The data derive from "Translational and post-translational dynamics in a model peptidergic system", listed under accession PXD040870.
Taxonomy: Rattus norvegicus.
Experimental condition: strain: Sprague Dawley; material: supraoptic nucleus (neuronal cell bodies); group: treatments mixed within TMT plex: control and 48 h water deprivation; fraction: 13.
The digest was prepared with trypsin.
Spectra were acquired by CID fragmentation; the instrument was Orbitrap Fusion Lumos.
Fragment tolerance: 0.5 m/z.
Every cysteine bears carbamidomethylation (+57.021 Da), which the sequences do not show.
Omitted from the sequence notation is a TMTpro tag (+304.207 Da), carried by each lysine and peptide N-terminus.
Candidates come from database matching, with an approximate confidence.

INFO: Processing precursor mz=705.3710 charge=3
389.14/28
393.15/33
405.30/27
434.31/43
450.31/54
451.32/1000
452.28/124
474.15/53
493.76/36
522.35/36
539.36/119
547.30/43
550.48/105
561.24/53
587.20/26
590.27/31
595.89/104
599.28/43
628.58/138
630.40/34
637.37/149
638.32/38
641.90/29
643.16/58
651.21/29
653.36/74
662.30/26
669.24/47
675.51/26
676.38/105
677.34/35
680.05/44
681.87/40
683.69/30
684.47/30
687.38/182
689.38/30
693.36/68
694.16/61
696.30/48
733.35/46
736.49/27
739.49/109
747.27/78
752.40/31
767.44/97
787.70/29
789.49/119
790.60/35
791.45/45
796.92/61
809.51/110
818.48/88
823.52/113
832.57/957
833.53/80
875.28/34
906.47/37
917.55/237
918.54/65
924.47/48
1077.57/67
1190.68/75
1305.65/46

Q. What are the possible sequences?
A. {"ELELQCLDGDDAK": "secure"}

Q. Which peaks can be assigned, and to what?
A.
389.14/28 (?)
393.15/33 (?)
405.30/27 (?)
434.31/43 (?)
450.31/54 (?)
451.32/1000 (y1)
452.28/124 (y1 iso1)
474.15/53 (?)
493.76/36 (?)
522.35/36 (y2)
539.36/119 (b6(2+))
547.30/43 (b2)
550.48/105 (?)
561.24/53 (?)
587.20/26 (?)
590.27/31 (?)
595.89/104 (b7(2+))
599.28/43 (y8(2+))
628.58/138 (?)
630.40/34 (?)
637.37/149 (y3)
638.32/38 (y3 iso1)
641.90/29 (?)
643.16/58 (?)
651.21/29 (?)
653.36/74 (b8(2+))
662.30/26 (?)
669.24/47 (?)
675.51/26 (?)
676.38/105 (b3)
677.34/35 (b3 iso1)
680.05/44 (?)
681.87/40 (b9(2+))
683.69/30 (?)
684.47/30 (?)
687.38/182 (?)
689.38/30 (?)
693.36/68 (?)
694.16/61 (?)
696.30/48 (?)
733.35/46 (?)
736.49/27 (?)
739.49/109 (b10(2+))
747.27/78 (?)
752.40/31 (y4)
767.44/97 (?)
787.70/29 (?)
789.49/119 (b4)
790.60/35 (b4 iso1)
791.45/45 (y5-H2O)
796.92/61 (b11(2+))
809.51/110 (y5)
818.48/88 (?)
823.52/113 (b12-H2O(2+))
832.57/957 (b12(2+))
833.53/80 (?)
875.28/34 (?)
906.47/37 (y6-H2O)
917.55/237 (b5)
918.54/65 (b5 iso1)
924.47/48 (y6)
1077.57/67 (b6)
1190.68/75 (b7)
1305.65/46 (b8)

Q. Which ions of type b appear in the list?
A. b2, b3, b4, b5, b6, b7, b8, b9, b10, b11 and b12.

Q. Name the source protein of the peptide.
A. Band 3 anion transport protein (Slc4a1, P23562), residues 896 to 908; the same sequence is also encoded elsewhere (other genes: 1).